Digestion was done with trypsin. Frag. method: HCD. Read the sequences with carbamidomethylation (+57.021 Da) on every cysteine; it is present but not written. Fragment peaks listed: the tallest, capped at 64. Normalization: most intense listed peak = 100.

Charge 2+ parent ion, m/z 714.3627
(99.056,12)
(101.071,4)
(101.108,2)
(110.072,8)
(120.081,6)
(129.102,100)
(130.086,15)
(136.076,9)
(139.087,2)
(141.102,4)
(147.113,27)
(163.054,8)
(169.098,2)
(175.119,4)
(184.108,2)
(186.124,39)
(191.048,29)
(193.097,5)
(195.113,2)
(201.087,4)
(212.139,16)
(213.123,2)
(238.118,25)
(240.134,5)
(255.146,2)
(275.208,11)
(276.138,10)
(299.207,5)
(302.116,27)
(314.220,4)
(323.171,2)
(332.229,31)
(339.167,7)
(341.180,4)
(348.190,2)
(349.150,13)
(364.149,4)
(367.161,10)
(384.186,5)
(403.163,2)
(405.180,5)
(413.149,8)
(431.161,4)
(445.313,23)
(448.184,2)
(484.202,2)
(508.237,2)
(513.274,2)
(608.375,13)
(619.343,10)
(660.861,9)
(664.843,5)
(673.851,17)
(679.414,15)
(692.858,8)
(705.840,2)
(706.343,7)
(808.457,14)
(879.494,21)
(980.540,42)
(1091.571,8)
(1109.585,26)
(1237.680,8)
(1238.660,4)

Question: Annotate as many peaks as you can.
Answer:
  101.108 imm(K)
  129.102 y1-H2O
  130.086 y1-NH3
  136.076 imm(Y)
  147.113 y1
  163.054 a1
  186.124 GK internal
  191.048 b1
  201.087 AE internal
  255.146 b2-CH4SO
  275.208 y2
  299.207 LGK internal
  302.116 b2-NH3
  314.220 y3-H2O
  332.229 y3
  348.190 AYL internal
  364.149 EAY internal
  384.186 b3-CH4SO
  431.161 b3-NH3
  445.313 y4
  448.184 b3
  608.375 y5
  619.343 y11^2
  679.414 y6
  808.457 y7
  879.494 y8
  980.540 y9
  1091.571 y10-H2O
  1109.585 y10
  1237.680 y11

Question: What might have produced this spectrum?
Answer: [Carbamyl]-M[Oxidation]KETAEAYLGKK
Assignment confidence: 99%
Other contenders: -

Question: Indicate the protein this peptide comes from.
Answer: Endoplasmic reticulum chaperone BiP (HSPA5, P11021), residues 153 to 164.

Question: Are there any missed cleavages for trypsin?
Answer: 2 in total, after K2 and K11.

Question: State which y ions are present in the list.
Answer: y1, y2, y3, y4, y5, y6, y7, y8, y9, y10 and y11.